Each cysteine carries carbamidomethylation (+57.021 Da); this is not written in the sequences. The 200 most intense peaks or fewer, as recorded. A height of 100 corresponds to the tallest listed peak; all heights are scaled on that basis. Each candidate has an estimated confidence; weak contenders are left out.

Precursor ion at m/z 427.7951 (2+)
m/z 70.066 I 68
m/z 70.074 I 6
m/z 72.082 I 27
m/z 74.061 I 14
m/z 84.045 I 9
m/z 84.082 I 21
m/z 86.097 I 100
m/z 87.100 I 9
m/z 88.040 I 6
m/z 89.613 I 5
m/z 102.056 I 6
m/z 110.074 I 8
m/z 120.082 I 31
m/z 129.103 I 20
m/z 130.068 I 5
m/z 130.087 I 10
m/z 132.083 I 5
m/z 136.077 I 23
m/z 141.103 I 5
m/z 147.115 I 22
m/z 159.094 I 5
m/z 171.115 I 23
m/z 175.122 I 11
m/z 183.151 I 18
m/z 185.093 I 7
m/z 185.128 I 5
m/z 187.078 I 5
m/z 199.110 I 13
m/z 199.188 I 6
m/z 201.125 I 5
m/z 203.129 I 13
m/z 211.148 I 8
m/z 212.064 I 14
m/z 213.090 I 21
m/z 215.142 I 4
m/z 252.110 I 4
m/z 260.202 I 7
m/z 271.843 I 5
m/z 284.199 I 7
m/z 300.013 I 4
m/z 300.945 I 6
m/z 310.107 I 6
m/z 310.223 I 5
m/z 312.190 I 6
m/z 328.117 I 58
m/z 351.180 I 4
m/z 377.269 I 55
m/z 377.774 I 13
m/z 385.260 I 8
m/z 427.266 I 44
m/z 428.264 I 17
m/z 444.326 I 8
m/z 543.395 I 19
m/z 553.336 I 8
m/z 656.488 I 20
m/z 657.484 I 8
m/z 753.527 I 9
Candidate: TPLVALLK
Estimated confidence: 99%
Not ruled out: none close
Theoretical neutral mass: 853.5637 Da; Precursor mass error: +14.0 ppm; Share of listed intensity explained: 56%; Protein's organism: Homo sapiens; Neutral mass: 853.576 Da; Cleavage: one end was not made by the enzyme; Order not fixed by the main ion series: A5-L6
What each peak is: 86.10 is imm L/I, 70.07 is imm P, 377.27 is y7++, 72.08 is imm V, 171.12 is a2+, 147.12 is y1+, 84.08 is imm K-NH3, 129.10 is y1-H2O+, 656.49 is y6+, 543.40 is y5+, 183.15 is internal PL-CO, 74.06 is a1+, 377.77 is y7++ isotope, 199.11 is b2+, 130.09 is y1-NH3+, 753.53 is y7+, 87.10 is imm L/I isotope, 444.33 is y4+, 211.15 is internal PL, 284.20 is a3+, 260.20 is y2+, 312.19 is b3+

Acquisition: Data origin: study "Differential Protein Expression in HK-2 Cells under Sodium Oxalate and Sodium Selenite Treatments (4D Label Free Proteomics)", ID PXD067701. The sample is from Homo sapiens. Urea lysis, FASP trypsin digestion; nanoLC (EASY nLC 1200, 30 cm C18, 150 min gradient) on Q Exactive HF-X, data-dependent acquisition, HCD top 60. The sample was digested using trypsin. Fragmentation | HCD.